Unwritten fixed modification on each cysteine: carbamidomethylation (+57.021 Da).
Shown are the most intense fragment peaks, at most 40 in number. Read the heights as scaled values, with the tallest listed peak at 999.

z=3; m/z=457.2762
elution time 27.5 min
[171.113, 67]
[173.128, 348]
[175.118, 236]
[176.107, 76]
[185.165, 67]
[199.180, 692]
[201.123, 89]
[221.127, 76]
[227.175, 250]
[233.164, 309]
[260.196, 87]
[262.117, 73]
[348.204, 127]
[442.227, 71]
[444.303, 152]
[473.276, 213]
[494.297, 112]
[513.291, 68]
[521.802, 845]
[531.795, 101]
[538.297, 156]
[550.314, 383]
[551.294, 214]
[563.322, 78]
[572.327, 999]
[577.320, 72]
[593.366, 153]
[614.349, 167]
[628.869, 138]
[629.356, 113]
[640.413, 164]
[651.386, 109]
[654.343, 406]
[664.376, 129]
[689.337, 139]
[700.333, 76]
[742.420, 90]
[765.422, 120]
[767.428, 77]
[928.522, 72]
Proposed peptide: LITPSVLSDRLR
Match probability: 99%
Mods: none
Formula: C60H108N18O18
Calculated monoisotopic mass: 1368.8089 Da
Cleavages seen: 6 of 11
Observed mass: 1368.807 Da
What each peak is: 572.327 -> y10++, 521.802 -> y9++, 199.180 -> a2, 173.128 -> int LS-CO, 227.175 -> b2, 175.118 -> y1, 473.276 -> y8++, 593.366 -> b6-H2O, 444.303 -> y3, 628.869 -> y11++, 348.204 -> y9+++, 494.297 -> b5-H2O, 742.420 -> y6-NH3, 201.123 -> int LS, 563.322 -> y10-H2O++, 928.522 -> y8-NH3, 513.291 -> y9-NH3++

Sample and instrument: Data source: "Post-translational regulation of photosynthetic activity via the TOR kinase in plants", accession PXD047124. This one is from Nicotiana benthamiana. Sample conditions: material: leaf; treatment: vehicle (DMSO). Peptides were produced with trypsin as the protease. The instrument was Q Exactive, and the fragmentation method was HCD.